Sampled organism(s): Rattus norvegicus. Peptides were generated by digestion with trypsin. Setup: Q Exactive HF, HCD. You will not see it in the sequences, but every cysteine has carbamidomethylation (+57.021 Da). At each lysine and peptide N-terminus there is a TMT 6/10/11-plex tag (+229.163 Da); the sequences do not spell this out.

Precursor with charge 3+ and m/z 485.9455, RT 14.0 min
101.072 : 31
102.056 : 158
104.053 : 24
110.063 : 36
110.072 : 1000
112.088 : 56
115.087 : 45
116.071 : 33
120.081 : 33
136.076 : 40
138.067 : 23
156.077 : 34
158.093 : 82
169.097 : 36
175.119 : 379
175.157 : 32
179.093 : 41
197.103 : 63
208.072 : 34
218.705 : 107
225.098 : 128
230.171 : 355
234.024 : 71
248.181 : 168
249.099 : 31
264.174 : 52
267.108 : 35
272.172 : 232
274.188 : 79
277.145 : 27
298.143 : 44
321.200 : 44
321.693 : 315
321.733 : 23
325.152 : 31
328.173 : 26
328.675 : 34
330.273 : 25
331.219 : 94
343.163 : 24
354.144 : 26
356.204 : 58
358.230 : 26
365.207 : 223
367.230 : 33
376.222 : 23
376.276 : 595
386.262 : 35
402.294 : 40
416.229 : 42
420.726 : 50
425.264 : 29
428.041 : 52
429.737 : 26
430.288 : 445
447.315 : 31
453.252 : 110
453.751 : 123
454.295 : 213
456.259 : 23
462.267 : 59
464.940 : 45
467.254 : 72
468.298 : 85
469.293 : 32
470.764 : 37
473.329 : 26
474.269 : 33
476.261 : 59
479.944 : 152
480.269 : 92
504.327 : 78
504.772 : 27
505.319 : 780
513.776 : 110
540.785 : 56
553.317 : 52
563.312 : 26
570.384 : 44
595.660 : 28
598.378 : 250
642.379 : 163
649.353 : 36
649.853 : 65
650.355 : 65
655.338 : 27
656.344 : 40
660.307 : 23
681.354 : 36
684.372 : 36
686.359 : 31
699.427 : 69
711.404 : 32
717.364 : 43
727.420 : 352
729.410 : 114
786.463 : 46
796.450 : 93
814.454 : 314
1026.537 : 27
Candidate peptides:
#1 TVPAESHEK: 99%
Mods: only the fixed ones
Chemical formula: C58[13C]8H108N14[15N]2O20
Calculated mass: 1454.8135 Da
Precursor error: +0.8 ppm
Matched intensity: 65%
Backbone bonds with an ion: 7 of 8
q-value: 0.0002
Protein match: Unconventional myosin-IXb (Myo9b, Q63358)
Protein positions: 1125-1133
Organism: Rattus norvegicus
Measured neutral mass: 1454.815 Da
Peak identities: Imm-E = 102.06 | Imm-H = 110.07 | internal-PA = 169.10 | internal-SH-CO = 197.10 | internal-SH = 225.10 | cleaved tag = 230.17 | internal-HE-H2O = 249.10 | internal-HE = 267.11 | internal-PAE = 298.14 | y3++ = 321.69 | b1 = 331.22 | internal-ESH = 354.14 | y4-H2O++ = 356.20 | y4++ = 365.21 | y1 = 376.28 | a2 = 402.29 | y5-H2O++ = 420.73 | y5++ = 429.74 | b2 = 430.29 | b7-H2O++ = 467.25 | b7++ = 476.26 | prec-H2O+++ = 479.94 | prec-NH3+++ = 480.27 | y7-H2O++ = 504.77 | y2 = 505.32 | y7++ = 513.78 | b8++ = 540.79 | y8++ = 563.31 | a4 = 570.38 | b4 = 598.38 | y3 = 642.38 | a5 = 699.43 | y4-H2O = 711.40 | b5 = 727.42 | y4 = 729.41 | a6 = 786.46 | b6-H2O = 796.45 | b6 = 814.45 | y7 = 1026.54